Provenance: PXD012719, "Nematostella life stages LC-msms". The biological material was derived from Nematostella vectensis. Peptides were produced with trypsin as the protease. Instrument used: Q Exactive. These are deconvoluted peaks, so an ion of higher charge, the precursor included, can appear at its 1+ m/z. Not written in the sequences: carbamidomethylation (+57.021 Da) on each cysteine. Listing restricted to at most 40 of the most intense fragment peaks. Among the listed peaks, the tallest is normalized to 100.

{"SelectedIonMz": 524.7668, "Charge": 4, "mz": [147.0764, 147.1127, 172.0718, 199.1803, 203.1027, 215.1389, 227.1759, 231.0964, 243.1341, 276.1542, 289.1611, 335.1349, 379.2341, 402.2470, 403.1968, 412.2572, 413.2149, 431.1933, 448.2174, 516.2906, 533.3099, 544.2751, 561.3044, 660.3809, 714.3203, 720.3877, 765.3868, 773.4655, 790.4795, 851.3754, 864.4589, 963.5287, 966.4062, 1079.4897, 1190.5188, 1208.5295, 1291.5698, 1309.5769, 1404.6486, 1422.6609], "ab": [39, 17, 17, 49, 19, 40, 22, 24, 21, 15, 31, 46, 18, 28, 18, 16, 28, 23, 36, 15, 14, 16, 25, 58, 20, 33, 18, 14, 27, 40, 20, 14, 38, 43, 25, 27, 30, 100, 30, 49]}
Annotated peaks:
- y1 +K, 147.1127
- y2 +E, 276.1542
- y3 +H, 413.2149
- y5 +WD, 714.3203
- y6 +H, 851.3754
- y7 +D, 966.4062
- y8 +I, 1079.4897
- y9 +E, 1208.5295
- y10 +T, 1309.5769
- y11 +L, 1422.6609
- b2 +II, 227.1759
- b5 +NGY, 561.3044
- y9-H2O, 1190.5188
- y10-H2O, 1291.5698
- y11-H2O, 1404.6486
- b5-NH3, 544.2751
- a2, 199.1803
- a5, 533.3099
- int NG, 172.0718
- int TE-CO, 203.1027
- int LT, 215.1389
- int TE, 231.0964
- int EI, 243.1341
- int NGY, 335.1349
- int INGY, 448.2174
Matches:
* IINGYLLTEIDHWDHEK (0.99)
PTMs: none; Elemental formula: C96H142N24O29; Bond coverage: 12 of 16; Species: Nematostella vectensis